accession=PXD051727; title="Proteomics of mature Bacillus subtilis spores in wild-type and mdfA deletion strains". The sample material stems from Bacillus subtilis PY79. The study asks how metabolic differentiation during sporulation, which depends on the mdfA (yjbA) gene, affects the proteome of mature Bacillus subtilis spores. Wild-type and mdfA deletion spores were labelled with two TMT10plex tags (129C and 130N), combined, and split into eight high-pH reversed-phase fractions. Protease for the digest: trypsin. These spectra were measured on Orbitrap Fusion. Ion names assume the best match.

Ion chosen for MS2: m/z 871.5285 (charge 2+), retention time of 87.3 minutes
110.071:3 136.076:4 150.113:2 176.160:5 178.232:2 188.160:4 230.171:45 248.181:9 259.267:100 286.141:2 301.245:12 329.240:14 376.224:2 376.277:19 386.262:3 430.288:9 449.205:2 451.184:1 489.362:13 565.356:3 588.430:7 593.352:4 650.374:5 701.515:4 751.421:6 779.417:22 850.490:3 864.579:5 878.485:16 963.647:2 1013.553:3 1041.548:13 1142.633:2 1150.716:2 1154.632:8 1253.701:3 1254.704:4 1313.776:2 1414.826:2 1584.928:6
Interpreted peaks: 376.28 (y1 +K[TMT6plex]); 489.36 (y2 +L); 588.43 (y3 +V); 701.52 (y4 +L); 864.58 (y5 +Y); 963.65 (y6 +V); 329.24 (b1 +[TMT6plex]-V); 430.29 (b2 +T); 593.35 (b3 +Y); 650.37 (b4 +G); 779.42 (b5 +E); 878.49 (b6 +V); 1041.55 (b7 +Y); 1154.63 (b8 +L); 1253.70 (b9 +V); 301.25 (a1); 565.36 (a3); 751.42 (a5); 850.49 (a6); 1013.55 (a7); 286.14 (internal GEV); 376.22 (internal VYL); 449.21 (internal YGEV); 451.18 (internal TYGE); 136.08 (Y immonium); 230.17 (cleaved tag); 1254.70 (b9 isotope)
Rank 1: [TMT6plex]-VTYGEVYLVLK[TMT6plex]
Conf.: 99%
PTMs: a TMT 6/10/11-plex tag on the N-terminus and a TMT 6/10/11-plex tag on K11 | Calculated mass: 1741.0432 Da | Explained intensity: 62% | Bond coverage: 10 of 10 | Protein: Uncharacterized protein YfkD (yfkD, O34579) | Position in protein: 217-227 | Precursor neutral mass: 1741.042 Da | Residues whose order the peaks leave open: none